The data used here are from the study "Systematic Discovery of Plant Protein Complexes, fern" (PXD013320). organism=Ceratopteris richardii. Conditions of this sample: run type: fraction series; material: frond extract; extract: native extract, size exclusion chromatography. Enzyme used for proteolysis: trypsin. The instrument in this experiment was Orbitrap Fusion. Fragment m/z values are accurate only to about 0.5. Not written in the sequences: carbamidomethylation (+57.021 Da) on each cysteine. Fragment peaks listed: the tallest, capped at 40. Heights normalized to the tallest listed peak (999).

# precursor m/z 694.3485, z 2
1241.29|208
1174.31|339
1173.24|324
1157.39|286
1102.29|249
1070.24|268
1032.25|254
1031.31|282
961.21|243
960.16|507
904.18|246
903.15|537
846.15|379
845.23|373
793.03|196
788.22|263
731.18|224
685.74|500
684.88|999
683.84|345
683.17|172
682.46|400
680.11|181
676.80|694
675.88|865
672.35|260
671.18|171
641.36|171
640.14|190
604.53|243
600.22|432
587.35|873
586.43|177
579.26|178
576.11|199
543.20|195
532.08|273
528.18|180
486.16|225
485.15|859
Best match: TLAAADNMDPLQK
P(correct): 0.99
Also possible: none
Chemical formula: C58H98N16O21S; Calculated mass: 1386.6813 Da; Error: +0.8 ppm; Share of listed intensity explained: 52%; Backbone bonds with an ion: 9 of 12; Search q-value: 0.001; Source protein: isopentenyl-diphosphate Delta-isomerase (KP509_06G084900, A0A8T2UIG0); Location: 3-15; Organism: Ceratopteris richardii; Measured neutral mass: 1386.682 Da; Peptide ends: one end was not made by the enzyme
Fragment annotation:
1241.29|208 b12+
1174.31|339 n/a
1173.24|324 y11+
1157.39|286 n/a
1102.29|249 y10+
1070.24|268 n/a
1032.25|254 n/a
1031.31|282 y9+
961.21|243 y8+ M+1
960.16|507 y8+
904.18|246 b9+ M+1
903.15|537 b9+
846.15|379 n/a
845.23|373 y7+
793.03|196 n/a
788.22|263 b8+
731.18|224 y6+
685.74|500 n/a
684.88|999 precursor-H2O++
683.84|345 n/a
683.17|172 n/a
682.46|400 n/a
680.11|181 n/a
676.80|694 n/a
675.88|865 n/a
672.35|260 n/a
671.18|171 n/a
641.36|171 n/a
640.14|190 b7-NH3+
604.53|243 n/a
600.22|432 y5+
587.35|873 y11++
586.43|177 n/a
579.26|178 n/a
576.11|199 n/a
543.20|195 b6+
532.08|273 n/a
528.18|180 n/a
486.16|225 y4+ M+1
485.15|859 y4+